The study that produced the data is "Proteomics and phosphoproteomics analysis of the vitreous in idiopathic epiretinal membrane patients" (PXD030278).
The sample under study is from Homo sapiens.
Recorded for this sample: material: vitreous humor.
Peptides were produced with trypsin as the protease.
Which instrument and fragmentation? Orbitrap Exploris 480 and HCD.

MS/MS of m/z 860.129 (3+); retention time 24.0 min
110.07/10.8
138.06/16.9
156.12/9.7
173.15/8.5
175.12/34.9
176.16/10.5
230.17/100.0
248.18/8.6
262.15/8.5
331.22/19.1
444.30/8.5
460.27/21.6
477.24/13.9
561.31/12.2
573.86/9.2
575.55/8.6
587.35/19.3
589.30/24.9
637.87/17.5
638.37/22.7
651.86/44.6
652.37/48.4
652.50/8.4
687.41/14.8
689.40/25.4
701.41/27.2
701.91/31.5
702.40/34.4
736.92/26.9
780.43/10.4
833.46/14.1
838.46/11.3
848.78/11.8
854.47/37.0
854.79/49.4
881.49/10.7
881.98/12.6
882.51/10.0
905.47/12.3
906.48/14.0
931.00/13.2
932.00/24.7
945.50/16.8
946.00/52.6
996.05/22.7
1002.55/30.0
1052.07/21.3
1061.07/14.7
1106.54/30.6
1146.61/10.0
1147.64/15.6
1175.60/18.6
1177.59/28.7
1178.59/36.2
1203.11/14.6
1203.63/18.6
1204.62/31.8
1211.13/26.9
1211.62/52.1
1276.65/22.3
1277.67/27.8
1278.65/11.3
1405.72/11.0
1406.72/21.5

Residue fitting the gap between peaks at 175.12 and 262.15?
The residue mass of serine (S) is 87.03, which matches the gap of 87.03.

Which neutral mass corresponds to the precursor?
Neutral mass: 2577.365 Da; formula: (m/z − 1.00728) × 3.

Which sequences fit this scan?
{"[TMT6plex]-TEELNK[TMT6plex]EVASNSELVQSSR": "99%"}

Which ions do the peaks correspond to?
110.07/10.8 ?
138.06/16.9 ?
156.12/9.7 ?
173.15/8.5 ?
175.12/34.9 y1+
176.16/10.5 ?
230.17/100.0 whole tag
248.18/8.6 ?
262.15/8.5 y2+
331.22/19.1 b1+
444.30/8.5 ?
460.27/21.6 b2+
477.24/13.9 y4+
561.31/12.2 a3+
573.86/9.2 ?
575.55/8.6 ?
587.35/19.3 b6++
589.30/24.9 b3+
637.87/17.5 ?
638.37/22.7 ?
651.86/44.6 b7++
652.37/48.4 ?
652.50/8.4 ?
687.41/14.8 ?
689.40/25.4 y6+
701.41/27.2 b8++
701.91/31.5 b8++ isotope
702.40/34.4 b4+
736.92/26.9 b9++
780.43/10.4 b10++
833.46/14.1 ?
838.46/11.3 ?
848.78/11.8 ?
854.47/37.0 parent-NH3+++
854.79/49.4 ?
881.49/10.7 ?
881.98/12.6 y14++
882.51/10.0 ?
905.47/12.3 y8+
906.48/14.0 y8+ isotope
931.00/13.2 ?
932.00/24.7 ?
945.50/16.8 b13++
946.00/52.6 ?
996.05/22.7 ?
1002.55/30.0 ?
1052.07/21.3 ?
1061.07/14.7 ?
1106.54/30.6 y10+
1146.61/10.0 ?
1147.64/15.6 ?
1175.60/18.6 ?
1177.59/28.7 y11+
1178.59/36.2 y11+ isotope
1203.11/14.6 ?
1203.63/18.6 ?
1204.62/31.8 ?
1211.13/26.9 ?
1211.62/52.1 ?
1276.65/22.3 y12+
1277.67/27.8 ?
1278.65/11.3 ?
1405.72/11.0 ?
1406.72/21.5 ?

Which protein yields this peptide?
Keratin, type I cytoskeletal 16 (KRT16, P08779), residues 312 to 330.